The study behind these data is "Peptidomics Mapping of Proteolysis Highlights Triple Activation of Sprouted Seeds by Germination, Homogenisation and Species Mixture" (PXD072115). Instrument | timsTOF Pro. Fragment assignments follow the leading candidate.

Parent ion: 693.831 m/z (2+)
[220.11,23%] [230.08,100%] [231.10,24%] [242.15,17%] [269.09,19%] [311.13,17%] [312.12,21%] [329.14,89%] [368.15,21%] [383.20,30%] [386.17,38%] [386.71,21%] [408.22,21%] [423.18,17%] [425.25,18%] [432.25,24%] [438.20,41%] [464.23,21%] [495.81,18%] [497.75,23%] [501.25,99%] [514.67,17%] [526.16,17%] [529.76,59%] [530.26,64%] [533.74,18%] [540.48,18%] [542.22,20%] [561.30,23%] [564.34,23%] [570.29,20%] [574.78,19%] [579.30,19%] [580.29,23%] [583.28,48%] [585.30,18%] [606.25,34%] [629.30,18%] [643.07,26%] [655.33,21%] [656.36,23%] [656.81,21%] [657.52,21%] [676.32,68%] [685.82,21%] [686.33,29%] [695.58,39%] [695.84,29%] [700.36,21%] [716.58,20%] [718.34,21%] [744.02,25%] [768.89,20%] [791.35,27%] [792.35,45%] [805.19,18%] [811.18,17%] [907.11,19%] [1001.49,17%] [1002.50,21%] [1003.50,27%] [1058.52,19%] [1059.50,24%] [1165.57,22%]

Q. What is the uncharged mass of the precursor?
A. That works out to 1385.647 Da: (m/z − 1.00728) × 2.

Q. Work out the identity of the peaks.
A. 432.25 -> y4 | 561.30 -> y5 | 676.32 -> y6 | 791.35 -> y7 | 1001.49 -> y9 | 501.25 -> y9++ | 1058.52 -> y10 | 529.76 -> y10++ | 579.30 -> y11++ | 230.08 -> b2 | 329.14 -> b3 | 386.17 -> b4 | 570.29 -> y11-H2O++ | 311.13 -> b3-H2O | 312.12 -> b3-NH3 | 368.15 -> b4-H2O | 530.26 -> y10++ iso1 | 1002.50 -> y9 iso1 | 1003.50 -> y9 iso2

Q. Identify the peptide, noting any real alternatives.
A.
- NDVGPLDDEGVTR - very high

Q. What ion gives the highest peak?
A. m/z 230.08 represents b2, namely the first 2 residues (ND), charge 1+.

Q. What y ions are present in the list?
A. y4, y5, y6, y7, y9, y10 and y11.

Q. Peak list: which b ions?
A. b2, b3 and b4.